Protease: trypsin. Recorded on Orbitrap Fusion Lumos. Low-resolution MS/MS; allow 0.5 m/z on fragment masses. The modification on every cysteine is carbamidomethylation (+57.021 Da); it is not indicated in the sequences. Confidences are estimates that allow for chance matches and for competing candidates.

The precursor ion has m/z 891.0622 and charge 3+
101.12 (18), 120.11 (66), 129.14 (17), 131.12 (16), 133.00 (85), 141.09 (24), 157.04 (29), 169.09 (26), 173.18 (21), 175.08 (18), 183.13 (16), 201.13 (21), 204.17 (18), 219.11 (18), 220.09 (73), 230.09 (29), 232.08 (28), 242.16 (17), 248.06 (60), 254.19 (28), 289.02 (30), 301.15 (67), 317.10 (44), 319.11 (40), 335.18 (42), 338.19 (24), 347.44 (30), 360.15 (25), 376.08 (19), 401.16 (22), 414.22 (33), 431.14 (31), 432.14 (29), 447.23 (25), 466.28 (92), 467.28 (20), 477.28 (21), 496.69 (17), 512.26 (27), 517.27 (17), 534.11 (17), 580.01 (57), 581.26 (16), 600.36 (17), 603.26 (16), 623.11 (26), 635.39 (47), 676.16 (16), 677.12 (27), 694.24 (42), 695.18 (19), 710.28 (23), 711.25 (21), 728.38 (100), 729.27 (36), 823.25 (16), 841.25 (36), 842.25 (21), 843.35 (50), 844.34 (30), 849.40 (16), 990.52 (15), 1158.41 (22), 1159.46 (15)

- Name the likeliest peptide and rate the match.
  CSSCQAFLCASLQPAFDFDRYK (prob. 99%)

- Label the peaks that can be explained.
  imm F 120.11
y1-H2O 129.14
a1 133.00
a2 220.09
b2-H2O 230.09
b2 248.06
b3-H2O 317.10
b3 335.18
y3 466.28
y3 13C 467.28
y9^2+ 580.01
y4 581.26
b5 623.11
b6-H2O 676.16
b6 694.24
b6 13C 695.18
y5 728.38
y5 13C 729.27
b7-H2O 823.25
b7 841.25
b7 13C 842.25
y6 843.35
y6 13C 844.34
y7 990.52

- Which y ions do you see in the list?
  y3, y4, y5, y6, y7 and y9.

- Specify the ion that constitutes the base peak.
  Ion: y5. m/z: 728.38. Corresponds to the last 5 residues (FDRYK), charge 1+.

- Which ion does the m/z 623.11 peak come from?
  The peak at m/z 623.11 is b5: the first 5 residues (CSSCQ), charge 1+.

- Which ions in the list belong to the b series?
  b2, b3, b5, b6 and b7.